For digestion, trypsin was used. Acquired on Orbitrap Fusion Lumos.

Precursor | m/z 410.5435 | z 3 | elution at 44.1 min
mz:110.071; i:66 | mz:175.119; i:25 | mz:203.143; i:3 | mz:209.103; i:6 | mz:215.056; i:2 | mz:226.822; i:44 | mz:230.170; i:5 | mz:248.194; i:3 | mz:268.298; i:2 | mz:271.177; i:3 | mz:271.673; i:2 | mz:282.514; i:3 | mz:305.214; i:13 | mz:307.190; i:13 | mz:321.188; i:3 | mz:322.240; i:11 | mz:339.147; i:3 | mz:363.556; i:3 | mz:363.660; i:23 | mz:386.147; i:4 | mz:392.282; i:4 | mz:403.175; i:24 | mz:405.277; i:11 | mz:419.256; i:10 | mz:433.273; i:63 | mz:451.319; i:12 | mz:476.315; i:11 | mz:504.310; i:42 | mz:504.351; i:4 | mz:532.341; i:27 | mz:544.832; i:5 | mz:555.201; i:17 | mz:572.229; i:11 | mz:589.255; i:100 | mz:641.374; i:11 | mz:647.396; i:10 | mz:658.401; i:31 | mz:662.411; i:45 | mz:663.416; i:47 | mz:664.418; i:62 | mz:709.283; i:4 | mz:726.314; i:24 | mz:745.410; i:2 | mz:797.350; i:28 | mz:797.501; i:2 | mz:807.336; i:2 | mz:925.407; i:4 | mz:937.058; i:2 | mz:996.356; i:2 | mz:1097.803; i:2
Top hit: (tmtpro)-QAHWN(-nh3)MR
Confidence: 0.70
Neutral mass: 1228.609 Da
Fragment matches: y4 589.255, immonium H 110.071, b1 433.273, b2 504.310, y6 797.350, y1 175.119, y5 726.314, y3 403.175, y5 2+ 363.660, whole tag 305.214, a2 476.315, y4-NH3 572.229, b3 641.374, a1 405.277, internal AH 209.103, y3-NH3 386.147, y5-NH3 709.283, b3 2+ 321.188